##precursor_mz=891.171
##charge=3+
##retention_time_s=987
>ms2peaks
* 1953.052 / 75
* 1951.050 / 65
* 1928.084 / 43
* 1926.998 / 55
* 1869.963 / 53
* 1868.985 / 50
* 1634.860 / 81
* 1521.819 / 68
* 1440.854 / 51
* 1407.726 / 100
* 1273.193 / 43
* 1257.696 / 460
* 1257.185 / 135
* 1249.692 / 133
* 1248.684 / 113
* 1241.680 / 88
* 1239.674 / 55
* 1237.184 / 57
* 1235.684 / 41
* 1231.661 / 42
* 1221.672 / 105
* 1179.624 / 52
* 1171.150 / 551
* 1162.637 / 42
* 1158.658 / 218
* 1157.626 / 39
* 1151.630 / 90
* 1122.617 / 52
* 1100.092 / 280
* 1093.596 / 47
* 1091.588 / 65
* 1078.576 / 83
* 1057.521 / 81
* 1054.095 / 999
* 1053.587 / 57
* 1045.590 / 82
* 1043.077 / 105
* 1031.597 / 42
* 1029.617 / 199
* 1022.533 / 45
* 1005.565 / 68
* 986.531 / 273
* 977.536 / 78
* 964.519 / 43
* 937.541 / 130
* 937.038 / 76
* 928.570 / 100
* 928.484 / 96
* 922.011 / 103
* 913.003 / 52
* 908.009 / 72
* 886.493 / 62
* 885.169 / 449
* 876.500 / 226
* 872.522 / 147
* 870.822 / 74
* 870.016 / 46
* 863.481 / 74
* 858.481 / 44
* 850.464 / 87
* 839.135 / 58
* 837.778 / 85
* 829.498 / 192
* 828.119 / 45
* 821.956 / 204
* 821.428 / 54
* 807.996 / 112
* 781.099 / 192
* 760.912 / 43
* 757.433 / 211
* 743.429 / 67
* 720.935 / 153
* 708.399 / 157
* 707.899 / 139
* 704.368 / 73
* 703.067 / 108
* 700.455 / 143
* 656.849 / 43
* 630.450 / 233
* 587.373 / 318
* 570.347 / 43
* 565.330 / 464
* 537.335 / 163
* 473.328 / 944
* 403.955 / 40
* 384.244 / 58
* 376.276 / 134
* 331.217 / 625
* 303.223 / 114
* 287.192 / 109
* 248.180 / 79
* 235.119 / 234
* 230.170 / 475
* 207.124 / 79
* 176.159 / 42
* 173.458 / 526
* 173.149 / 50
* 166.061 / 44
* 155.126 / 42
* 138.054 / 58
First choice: (+229.16)-TPHPHEEK(+229.16)VETVEINPK(+229.16), near certain
Modified residues: a TMT 6/10/11-plex tag on the N-terminus, a TMT 6/10/11-plex tag on K8 and a TMT 6/10/11-plex tag on K17
Elemental formula: C111[13C]12H198N27[15N]3O35
Cleavages seen: 16 of 16
Source protein: POC1 centriolar protein homolog B (POC1B, Q8TC44)
Protein positions: 332-348
Precursor neutral mass: 2670.491 Da
Residues whose order the peaks leave open: none
Assignments: 376.276 [y1 +K(+229.16)], 473.328 [y2 +P], 587.373 [y3 +N], 700.455 [y4 +I], 829.498 [y5 +E], 928.570 [y6 +V], 1029.617 [y7 +T], 1158.658 [y8 +E], 807.996 [y10²⁺ +K(+229.16)V], 872.522 [y11²⁺ +E], 937.038 [y12²⁺ +E], 1005.565 [y13²⁺ +H], 1054.095 [y14²⁺ +P], 703.067 [y14³⁺], 1122.617 [y15²⁺ +H], 1171.150 [y16²⁺ +P], 781.099 [y16³⁺], 331.217 [b1 +(+229.16)-T], 565.330 [b3 +PH], 928.484 [b6 +PHE], 1057.521 [b7 +E], 707.899 [b8²⁺ +K(+229.16)], 757.433 [b9²⁺ +V], 821.956 [b10²⁺ +E], 922.011 [b12²⁺ +TV], 986.531 [b13²⁺ +E], 1043.077 [b14²⁺ +I], 1100.092 [b15²⁺ +N], 570.347 [y3-NH3], 1045.590 [y14-NH3²⁺], 1162.637 [y16-NH3²⁺], 913.003 [b12-H2O²⁺], 977.536 [b13-H2O²⁺], 1091.588 [b15-NH3²⁺], 303.223 [a1], 537.335 [a3], 885.169 [precursor-H2O³⁺], 207.124 [int PH-CO], 235.119 [int PH], 850.464 [int PHEEK(+229.16)], 230.170 [tag ion], 708.399 [b8²⁺ iso1], 937.541 [y12²⁺ iso1]

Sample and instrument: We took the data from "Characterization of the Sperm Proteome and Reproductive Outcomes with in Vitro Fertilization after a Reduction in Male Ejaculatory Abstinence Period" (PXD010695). Organism of origin: Homo sapiens. Sample details: material: sperm from semen; clinical group: normal. The proteins had been digested by trypsin. Mass spectrometer Orbitrap Fusion, fragmentation HCD.